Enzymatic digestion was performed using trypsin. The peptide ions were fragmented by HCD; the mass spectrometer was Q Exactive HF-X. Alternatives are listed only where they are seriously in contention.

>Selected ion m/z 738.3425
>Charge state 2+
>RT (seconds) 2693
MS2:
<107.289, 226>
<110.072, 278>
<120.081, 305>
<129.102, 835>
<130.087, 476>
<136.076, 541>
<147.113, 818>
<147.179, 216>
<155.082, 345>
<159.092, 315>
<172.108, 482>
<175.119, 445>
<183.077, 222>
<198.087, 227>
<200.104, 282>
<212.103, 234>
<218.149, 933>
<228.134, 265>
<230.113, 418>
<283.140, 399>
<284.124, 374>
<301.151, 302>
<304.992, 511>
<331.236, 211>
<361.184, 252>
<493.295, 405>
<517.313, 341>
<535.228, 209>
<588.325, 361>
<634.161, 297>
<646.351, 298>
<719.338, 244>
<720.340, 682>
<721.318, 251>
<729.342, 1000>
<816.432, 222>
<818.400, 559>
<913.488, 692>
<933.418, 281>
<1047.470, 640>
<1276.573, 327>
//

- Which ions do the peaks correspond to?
  y(1) = 147.113, y(2) = 218.149, y(3) = 331.236, y(4) = 517.313, y(5) = 646.351, y(7) = 818.400, y(8) = 933.418, y(9) = 1047.470, y(11) = 1276.573, b(2) = 200.104, b(3) = 301.151, y(1)-H2O = 129.102, y(1)-NH3 = 130.087, b(2)-NH3 = 183.077, b(3)-H2O = 283.140, b(3)-NH3 = 284.124, a(2) = 172.108, parent-H2O²⁺ = 729.342, int TQ-H2O = 212.103, int TQ = 230.113, imm. W = 159.092

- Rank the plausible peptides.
  QATQNDGDEWLAK
P(correct): 0.99